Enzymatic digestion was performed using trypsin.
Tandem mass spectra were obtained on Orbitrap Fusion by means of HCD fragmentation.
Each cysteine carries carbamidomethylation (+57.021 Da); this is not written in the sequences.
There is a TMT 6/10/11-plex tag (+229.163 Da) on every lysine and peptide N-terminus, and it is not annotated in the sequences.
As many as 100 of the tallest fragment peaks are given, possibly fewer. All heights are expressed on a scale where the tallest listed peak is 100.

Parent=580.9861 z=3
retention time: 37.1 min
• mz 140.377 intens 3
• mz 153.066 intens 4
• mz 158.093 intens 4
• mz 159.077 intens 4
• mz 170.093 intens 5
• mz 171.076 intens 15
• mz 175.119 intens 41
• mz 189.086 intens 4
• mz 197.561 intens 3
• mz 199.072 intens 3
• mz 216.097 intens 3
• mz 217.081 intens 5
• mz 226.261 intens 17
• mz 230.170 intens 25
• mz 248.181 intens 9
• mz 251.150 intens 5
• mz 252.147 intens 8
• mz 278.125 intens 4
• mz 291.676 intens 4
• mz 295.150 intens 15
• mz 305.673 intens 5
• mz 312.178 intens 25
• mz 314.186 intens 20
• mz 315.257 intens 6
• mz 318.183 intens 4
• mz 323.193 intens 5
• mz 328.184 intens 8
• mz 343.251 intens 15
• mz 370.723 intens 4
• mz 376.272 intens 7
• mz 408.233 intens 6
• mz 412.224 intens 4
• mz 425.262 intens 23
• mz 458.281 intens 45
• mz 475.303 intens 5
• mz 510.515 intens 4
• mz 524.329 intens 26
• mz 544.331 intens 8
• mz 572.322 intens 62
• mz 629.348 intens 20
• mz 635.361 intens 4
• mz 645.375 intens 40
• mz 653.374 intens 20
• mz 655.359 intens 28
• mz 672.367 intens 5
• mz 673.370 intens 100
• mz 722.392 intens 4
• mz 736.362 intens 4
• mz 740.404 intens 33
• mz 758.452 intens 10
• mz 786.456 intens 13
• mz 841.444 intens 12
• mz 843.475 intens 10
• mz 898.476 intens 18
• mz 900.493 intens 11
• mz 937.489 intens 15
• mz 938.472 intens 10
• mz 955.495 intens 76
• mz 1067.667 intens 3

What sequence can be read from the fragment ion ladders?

Since the precursor at m/z 580.9861 has charge 3+, its neutral mass is 1739.936 Da.

y series | from C-terminus | start H2O + H+ (19.018):
y1 175.119: +156.101 = R
y2 312.178: +137.059 = H
y3 425.262: +113.084 = L/I
y4 524.329: +99.067 = V
y5 653.374: +129.045 = E
y6 740.404: +87.030 = S
y7 841.444: +101.040 = T
y8 898.476: +57.032 = G
y9 955.495: +57.019 = G
Spacing between the final y ion and MH+: 785.45 = an unassigned stretch

b ions in order from the N-terminus, measured from a proton (1.007):
b1 343.251: +342.244 = L/I with the terminal +229.16
b2 458.281: +115.030 = D
b3 572.322: +114.041 = N
b4 673.370: +101.048 = T
b5 786.456: +113.086 = L/I
b6 843.475: +57.019 = G
b7 900.493: +57.018 = G

The matched peptide is LDNTLGGTSEVIHR, calculated mass 1739.937 Da. The masses do not tell L from I, so that choice is not read from the ladders.

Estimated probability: 99%
Peaks accounted for: 673.370 b4; 955.495 y9; 572.322 b3; 458.281 b2; 175.119 y1; 645.375 a4; 740.404 y6; 655.359 b4-H2O; 524.329 y4; 230.170 whole tag; 312.178 y2; 425.262 y3; 653.374 y5; 898.476 y8; 343.251 b1; 171.076 internal-TS-H2O; 937.489 y9-H2O; 295.150 y2-NH3; 786.456 b5; 841.444 y7; 900.493 b7; 843.475 b6; 938.472 y9-NH3; 544.331 a3; 315.257 a1; 408.233 y3-NH3; 217.081 internal-SE; 251.150 internal-IH; 159.077 internal-GT; 722.392 y6-H2O; 189.086 internal-TS; 158.093 y1-NH3; 412.224 y7-H2O++; 318.183 y5-H2O++; 635.361 y5-H2O; 199.072 internal-SE-H2O; 216.097 internal-NT